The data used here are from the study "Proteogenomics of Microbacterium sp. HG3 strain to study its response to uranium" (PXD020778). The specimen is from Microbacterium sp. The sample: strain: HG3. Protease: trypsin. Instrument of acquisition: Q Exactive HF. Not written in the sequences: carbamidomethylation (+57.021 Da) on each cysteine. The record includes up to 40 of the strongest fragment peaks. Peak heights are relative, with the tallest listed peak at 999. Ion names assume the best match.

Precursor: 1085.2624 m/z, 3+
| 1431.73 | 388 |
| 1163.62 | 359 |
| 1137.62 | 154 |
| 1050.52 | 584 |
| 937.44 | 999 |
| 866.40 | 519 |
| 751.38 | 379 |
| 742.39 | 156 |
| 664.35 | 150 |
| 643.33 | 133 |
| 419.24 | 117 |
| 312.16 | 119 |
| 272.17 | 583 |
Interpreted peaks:
mz,ion
272.17,y2 +PR
419.24,y3 +F
664.35,y6 +SGT
751.38,y7 +S
866.40,y8 +D
937.44,y9 +A
1050.52,y10 +L
1163.62,y11 +L
643.33,b6
742.39,b7 +V
Matches:
- LTEEAVVVIPADRTEVLLAALLADSSGTFPR	highly likely
Formula: C145H241N37O47
Theoretical neutral mass: 3252.7606 Da
Precursor error: +1.5 ppm
Share of listed intensity explained: 86%
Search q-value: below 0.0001
Observed mass: 3252.765 Da
Stretches of unproven order: L1-V6, V8-A20, S26-T28, P30-R31